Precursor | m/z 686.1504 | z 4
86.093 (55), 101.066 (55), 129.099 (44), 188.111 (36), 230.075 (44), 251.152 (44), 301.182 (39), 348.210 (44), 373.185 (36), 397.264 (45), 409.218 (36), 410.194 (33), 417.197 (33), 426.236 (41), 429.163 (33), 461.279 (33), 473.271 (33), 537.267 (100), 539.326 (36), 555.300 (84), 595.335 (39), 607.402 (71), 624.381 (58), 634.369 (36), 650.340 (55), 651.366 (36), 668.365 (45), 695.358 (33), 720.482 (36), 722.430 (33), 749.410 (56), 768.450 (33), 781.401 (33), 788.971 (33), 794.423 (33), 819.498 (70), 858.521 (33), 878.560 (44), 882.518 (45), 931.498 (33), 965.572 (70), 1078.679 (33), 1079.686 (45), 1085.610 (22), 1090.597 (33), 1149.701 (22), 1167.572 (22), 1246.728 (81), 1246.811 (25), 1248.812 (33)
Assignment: EPSLQLVLTALDGGTPALSASLPIHIK
How sure: 90%
Modifications: none
Molecular formula: C124H209N31O38
Calculated mass: 2740.5375 Da
Precursor error: +12.8 ppm
Intensity explained: 52%
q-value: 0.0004
Organism: Homo sapiens
Order not fixed by the main ion series: E1-Q5, V7-L8, T9-L11, D12-T15, A20-S21, P23-I24, H25-K27
Ion assignments: 537.267 = b5-H2O | 555.300 = b5 | 1246.728 = y12 | 607.402 = y5 | 965.572 = y9 | 749.410 = b7-H2O | 650.340 = b6-H2O | 397.264 = y3 | 668.365 = b6 | 1079.686 = y10 isotope | 230.075 = internal-DGG | 348.210 = internal-PIH | 878.560 = y8 | 426.236 = internal-PSLQ | 539.326 = internal-PSLQL | 720.482 = y6 | 409.218 = b4-H2O | 722.430 = y15-H2O^2+ | 788.971 = y16^2+ | 931.498 = y19^2+ | 1078.679 = y10 | 1085.610 = y22-NH3^2+ | 1149.701 = y11

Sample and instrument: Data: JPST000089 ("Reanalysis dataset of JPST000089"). Sample origin: Homo sapiens. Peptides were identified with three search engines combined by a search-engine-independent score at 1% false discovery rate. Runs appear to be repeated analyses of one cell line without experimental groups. Conditions of this sample: strain: TIG-120; material: dermal fibroblast cells. The digesting enzyme was trypsin. Instrument = TripleTOF 5600.